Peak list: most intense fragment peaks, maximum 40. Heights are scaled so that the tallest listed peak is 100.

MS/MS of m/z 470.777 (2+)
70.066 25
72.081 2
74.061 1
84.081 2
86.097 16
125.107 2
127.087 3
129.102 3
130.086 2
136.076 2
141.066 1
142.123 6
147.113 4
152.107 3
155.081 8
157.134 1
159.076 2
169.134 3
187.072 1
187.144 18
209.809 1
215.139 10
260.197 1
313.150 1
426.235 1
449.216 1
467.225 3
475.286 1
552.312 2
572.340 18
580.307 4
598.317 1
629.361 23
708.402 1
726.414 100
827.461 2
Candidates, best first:
* LTPGPSQLK, probability 99%
PTMs: none | Matched intensity: 90% | Bonds covered: 7 of 8 | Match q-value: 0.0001 | Protein: Peptide/opine/nickel ABC uptake transporter, substrate-binding protein (NVIE_016160, A0A060HK31) | Organism: Nitrososphaera viennensis | Residues the ladder does not order: S6-Q7
Assigned peaks: 70.07 = imm. P, 74.06 = imm. T, 84.08 = imm. K-NH3, 86.10 = imm. L/I, 127.09 = int. PG-CO, 129.10 = y(1)-H2O, 130.09 = y(1)-NH3, 147.11 = y(1), 155.08 = int. PG, 187.14 = a(2), 215.14 = b(2), 260.20 = y(2), 313.15 = int. PSQ, 426.24 = int. PSQL, 467.23 = int. PGPSQ, 475.29 = y(4), 572.34 = y(5), 580.31 = int. PGPSQL, 629.36 = y(6), 708.40 = y(7)-H2O, 726.41 = y(7), 827.46 = y(8)

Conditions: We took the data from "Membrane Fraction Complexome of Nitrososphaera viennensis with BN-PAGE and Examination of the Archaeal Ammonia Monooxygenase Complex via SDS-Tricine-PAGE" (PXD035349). Species: Nitrososphaera viennensis EN76. Recorded for this sample: strain: EN76; material: membrane fraction; medium: freshwater medium with ammonium chloride and pyruvate; setting: continuous bioreactor culture; extract: n-dodecyl-beta-D-maltoside solubilised membrane proteins, gel bands. enzyme=trypsin. Instrument for these spectra: Q Exactive HF. These are deconvoluted peaks, so an ion of higher charge, the precursor included, can appear at its 1+ m/z.